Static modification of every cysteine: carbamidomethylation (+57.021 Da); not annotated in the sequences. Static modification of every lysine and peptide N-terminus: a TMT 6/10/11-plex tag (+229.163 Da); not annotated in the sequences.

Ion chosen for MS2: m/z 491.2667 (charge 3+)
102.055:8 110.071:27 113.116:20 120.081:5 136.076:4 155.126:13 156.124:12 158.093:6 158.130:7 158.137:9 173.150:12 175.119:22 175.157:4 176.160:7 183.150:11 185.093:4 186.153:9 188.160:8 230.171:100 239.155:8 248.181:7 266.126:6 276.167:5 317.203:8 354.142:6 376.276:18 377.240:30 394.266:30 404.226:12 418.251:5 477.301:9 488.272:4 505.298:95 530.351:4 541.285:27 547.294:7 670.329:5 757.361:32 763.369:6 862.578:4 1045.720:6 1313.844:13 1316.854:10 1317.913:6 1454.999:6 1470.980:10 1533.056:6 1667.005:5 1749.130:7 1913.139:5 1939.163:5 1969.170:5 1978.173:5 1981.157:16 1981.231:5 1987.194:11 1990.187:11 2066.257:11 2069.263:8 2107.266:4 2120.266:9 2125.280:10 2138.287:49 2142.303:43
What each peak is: {"imm(E)": 102.06, "imm(H)": 110.07, "imm(F)": 120.08, "y1-NH3": 158.09, "y1": 175.12, "cleaved tag": 230.17, "y2": 276.17, "int(SEH)": 354.14, "b1": 377.24, "y3": 404.23, "a2": 477.30, "b2-NH3": 488.27, "b2": 505.30, "y4": 541.29, "y5": 670.33, "y6": 757.36}
Suggested sequence: FQPISEHQTR
ID confidence: firm, 99%
Elemental formula: C62[13C]4H103N18[15N]O19
Calculated mass: 1470.7782 Da
Precursor mass error: +0.0 ppm
Share of listed intensity explained: 44%
Cleavages seen: 8 of 9
Organism: Homo sapiens
Precursor neutral mass: 1470.778 Da
Order not fixed by the main ion series: P3-I4

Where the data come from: The sample was sourced from Homo sapiens. The sample: strain: iPSC line with NKX2-1 GFP and SFTPC tdTomato reporters; material: iPSC-derived alveolar epithelial type 2 cells; genotype: doxycycline-inducible KRAS G12D in AAVS1; extract: whole proteome; tmt mix: doxycycline vs vehicle. Peptides were generated by digestion with trypsin. What were the spectra measured on? Q Exactive HF-X. Processing: isotope clusters collapsed and converted to charge 1; other peaks left as measured.